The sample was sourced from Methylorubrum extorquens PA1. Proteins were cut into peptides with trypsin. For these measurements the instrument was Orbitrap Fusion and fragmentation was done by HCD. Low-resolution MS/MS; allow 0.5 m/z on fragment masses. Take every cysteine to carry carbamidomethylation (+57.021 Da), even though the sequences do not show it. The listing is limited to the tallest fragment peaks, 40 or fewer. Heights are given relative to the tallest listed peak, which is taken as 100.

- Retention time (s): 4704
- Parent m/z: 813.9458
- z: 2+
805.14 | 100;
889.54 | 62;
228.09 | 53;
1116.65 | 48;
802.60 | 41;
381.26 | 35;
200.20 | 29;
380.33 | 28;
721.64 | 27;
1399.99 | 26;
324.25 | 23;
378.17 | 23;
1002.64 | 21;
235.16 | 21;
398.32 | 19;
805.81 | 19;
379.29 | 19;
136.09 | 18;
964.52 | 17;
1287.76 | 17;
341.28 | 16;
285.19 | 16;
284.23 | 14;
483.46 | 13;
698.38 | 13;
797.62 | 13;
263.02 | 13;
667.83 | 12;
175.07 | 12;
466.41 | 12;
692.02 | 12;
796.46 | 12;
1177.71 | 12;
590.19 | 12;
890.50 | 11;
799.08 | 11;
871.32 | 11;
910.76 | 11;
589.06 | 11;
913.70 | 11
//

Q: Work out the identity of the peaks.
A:
ion	m/z
y1 +R	175.07
y7	802.60
y8 +S	889.54
y9 +L	1002.64
y10 +N	1116.65
y13 +LGL	1399.99
b2 +QV	228.09
b3 +L	341.28
b4 +G	398.32
b3-NH3	324.25
b4-H2O	380.33
b4-NH3	381.26
a2	200.20
a5	483.46
a8	797.62
p-H2O++	805.14
y8 iso1	890.50

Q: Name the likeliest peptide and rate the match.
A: QVLGLNLSGLNDEVR, probability 99%

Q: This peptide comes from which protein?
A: Probable periplasmic serine endoprotease DegP-like (KEC54_14970, A0AAX3W8X0), residues 414 to 428; it is shared, with other genes numbering 2.

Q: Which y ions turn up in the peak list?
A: y1, y7, y8, y9, y10 and y13.